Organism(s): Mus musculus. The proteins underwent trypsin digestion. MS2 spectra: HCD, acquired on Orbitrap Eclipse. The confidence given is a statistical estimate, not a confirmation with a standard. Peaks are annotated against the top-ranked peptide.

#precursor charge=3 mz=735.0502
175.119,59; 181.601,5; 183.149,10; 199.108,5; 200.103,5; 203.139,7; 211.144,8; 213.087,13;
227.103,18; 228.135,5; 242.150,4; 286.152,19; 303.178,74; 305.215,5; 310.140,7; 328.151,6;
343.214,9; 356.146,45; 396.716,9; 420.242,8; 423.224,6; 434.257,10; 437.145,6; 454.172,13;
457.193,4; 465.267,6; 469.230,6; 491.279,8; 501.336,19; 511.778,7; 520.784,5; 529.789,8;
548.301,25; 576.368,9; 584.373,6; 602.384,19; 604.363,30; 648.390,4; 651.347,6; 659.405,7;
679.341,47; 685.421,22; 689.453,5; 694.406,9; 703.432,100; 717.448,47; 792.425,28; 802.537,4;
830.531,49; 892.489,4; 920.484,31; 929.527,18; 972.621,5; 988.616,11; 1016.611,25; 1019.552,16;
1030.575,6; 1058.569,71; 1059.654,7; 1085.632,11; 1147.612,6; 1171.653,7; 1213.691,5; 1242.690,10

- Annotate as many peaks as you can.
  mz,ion
203.14,y2
420.24,b1
548.30,b2
679.34,b3
792.43,b4
920.48,b5
1019.55,b6
1147.61,b7
651.35,a3
892.49,a5
305.22,cleaved tag

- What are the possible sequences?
  [TMTpro]-DQMLQVQNSTEPDPLLA
Assignment confidence: 0.99

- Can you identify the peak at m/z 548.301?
  That's b2 at m/z 548.301, in other words the first 2 residues (DQ), charge 1+.

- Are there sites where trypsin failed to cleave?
  Count: 0.